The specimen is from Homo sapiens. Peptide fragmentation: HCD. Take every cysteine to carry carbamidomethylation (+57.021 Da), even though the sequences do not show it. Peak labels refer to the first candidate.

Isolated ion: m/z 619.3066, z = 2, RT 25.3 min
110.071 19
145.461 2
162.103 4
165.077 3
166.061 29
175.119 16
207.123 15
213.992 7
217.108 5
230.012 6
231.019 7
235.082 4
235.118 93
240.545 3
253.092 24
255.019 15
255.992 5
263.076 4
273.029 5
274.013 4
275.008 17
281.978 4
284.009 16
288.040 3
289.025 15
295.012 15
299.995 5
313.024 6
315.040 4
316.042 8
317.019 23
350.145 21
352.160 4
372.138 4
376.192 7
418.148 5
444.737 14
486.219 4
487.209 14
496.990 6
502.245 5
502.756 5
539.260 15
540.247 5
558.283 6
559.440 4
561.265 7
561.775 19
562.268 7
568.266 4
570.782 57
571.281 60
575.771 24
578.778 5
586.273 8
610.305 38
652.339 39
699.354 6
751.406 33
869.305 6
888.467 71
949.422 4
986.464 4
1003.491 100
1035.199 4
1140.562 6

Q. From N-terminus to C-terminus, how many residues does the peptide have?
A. Number of residues: 10.

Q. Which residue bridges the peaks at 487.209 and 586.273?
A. Between the peaks lies a gap of 99.064, matching valine (V), for which the residue mass is 99.068.

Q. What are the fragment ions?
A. [(175.119, "y1"), (376.192, "y3"), (539.260, "y4"), (652.339, "y5"), (751.406, "y6"), (888.467, "y7"), (444.737, "y7^2+"), (1003.491, "y8"), (502.245, "y8^2+"), (1140.562, "y9"), (570.782, "y9^2+"), (235.118, "b2"), (350.145, "b3"), (487.209, "b4"), (586.273, "b5"), (699.354, "b6"), (986.464, "y8-NH3"), (561.775, "y9-H2O^2+"), (562.268, "y9-NH3^2+"), (217.108, "b2-H2O"), (568.266, "b5-H2O"), (207.123, "a2"), (610.305, "precursor-H2O^2+"), (253.092, "int HN(deam)"), (352.160, "int N(deam)HV"), (110.071, "immonium H"), (571.281, "y9^2+ 13C")]

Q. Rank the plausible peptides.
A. PHN(deam)HVLYSNR [firm]

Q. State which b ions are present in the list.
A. b2, b3, b4, b5 and b6.

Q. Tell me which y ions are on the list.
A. y1, y3, y4, y5, y6, y7, y8 and y9.